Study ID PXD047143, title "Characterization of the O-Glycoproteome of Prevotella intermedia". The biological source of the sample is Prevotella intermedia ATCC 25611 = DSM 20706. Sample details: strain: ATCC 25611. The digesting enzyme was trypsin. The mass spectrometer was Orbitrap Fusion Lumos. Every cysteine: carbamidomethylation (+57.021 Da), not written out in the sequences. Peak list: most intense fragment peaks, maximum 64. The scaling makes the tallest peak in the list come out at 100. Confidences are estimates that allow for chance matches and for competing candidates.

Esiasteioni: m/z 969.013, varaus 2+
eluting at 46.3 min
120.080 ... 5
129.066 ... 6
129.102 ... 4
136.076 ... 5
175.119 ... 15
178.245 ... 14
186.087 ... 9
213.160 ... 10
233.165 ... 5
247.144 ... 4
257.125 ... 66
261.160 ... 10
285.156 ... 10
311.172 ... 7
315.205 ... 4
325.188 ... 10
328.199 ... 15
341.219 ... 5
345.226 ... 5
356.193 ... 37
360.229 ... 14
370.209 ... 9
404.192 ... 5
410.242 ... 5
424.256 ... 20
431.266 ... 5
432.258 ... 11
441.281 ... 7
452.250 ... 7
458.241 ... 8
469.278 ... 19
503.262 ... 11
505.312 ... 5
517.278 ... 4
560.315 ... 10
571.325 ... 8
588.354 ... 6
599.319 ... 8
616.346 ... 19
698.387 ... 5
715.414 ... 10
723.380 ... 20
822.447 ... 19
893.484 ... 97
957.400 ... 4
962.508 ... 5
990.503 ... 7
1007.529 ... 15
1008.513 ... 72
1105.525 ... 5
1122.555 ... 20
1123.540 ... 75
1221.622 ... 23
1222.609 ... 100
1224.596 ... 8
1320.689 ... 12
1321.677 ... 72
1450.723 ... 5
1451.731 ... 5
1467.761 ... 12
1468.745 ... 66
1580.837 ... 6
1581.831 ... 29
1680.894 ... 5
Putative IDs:
1) AGQVLFVVDN[Deamidated]AVYQSAVR (confidence 98%)
Modifications: deamidation on N10 | Calculated mass: 1936.0054 Da | Backbone bonds with an ion: 15 of 17 | Precursor neutral mass: 1936.011 Da
Peak labels: 120.080 is immonium F | 129.066 is b2 | 136.076 is immonium Y | 175.119 is y1 | 186.087 is internal GQ | 213.160 is internal VL | 233.165 is internal LF-CO | 247.144 is internal FV | 257.125 is b3 | 261.160 is internal LF | 285.156 is internal GQV | 328.199 is y3-NH3 | 341.219 is internal QVL | 345.226 is y3 | 356.193 is b4 | 360.229 is internal VLF | 432.258 is y4 | 441.281 is a5 | 452.250 is b5-NH3 | 469.278 is b5 | 560.315 is y5 | 588.354 is a6 | 599.319 is b6-NH3 | 616.346 is b6 | 698.387 is b7-NH3 | 715.414 is b7 | 723.380 is y6 | 822.447 is y7 | 893.484 is y8 | 990.503 is y9-H2O | 1008.513 is y9 | 1105.525 is y10-H2O | 1123.540 is y10 | 1222.609 is y11 | 1321.677 is y12 | 1450.723 is y13-H2O | 1451.731 is y13-NH3 | 1468.745 is y13 | 1581.831 is y14 | 1680.894 is y15